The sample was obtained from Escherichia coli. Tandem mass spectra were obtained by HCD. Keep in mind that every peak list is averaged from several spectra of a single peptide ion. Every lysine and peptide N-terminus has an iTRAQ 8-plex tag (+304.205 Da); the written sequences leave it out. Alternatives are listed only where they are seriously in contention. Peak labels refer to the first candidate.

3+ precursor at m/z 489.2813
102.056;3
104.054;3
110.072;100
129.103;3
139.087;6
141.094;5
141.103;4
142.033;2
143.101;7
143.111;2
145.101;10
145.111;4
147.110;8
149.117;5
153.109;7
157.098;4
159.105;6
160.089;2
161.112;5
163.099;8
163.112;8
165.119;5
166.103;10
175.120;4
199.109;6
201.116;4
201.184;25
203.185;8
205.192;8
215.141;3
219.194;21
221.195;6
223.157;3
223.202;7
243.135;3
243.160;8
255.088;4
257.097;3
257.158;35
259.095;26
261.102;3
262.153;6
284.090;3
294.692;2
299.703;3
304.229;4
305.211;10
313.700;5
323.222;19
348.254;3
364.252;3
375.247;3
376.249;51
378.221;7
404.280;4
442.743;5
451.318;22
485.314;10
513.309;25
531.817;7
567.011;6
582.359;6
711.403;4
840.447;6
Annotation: 110.072 [Imm-H], 376.249 [b1], 257.158 [b2++], 259.095 [internal-EE], 513.309 [b2], 451.318 [y1], 485.314 [a2], 305.211 [cleaved tag], 378.221 [b4++], 582.359 [y2], 840.447 [y4], 313.700 [b3++], 442.743 [b5++], 711.403 [y3], 243.135 [internal-IE], 104.054 [Imm-M], 348.254 [a1], 102.056 [Imm-E], 215.141 [internal-IE-CO]
Best hit: AHIEEMK, 99%
Modifications: only the fixed ones
Theoretical neutral mass: 1464.8220 Da
Backbone bonds with an ion: 6 of 6
Protein: 6-phospho-beta-glucosidase BglA (bglA, Q46829)
Position in protein: 403-409
Residues the ladder does not order: none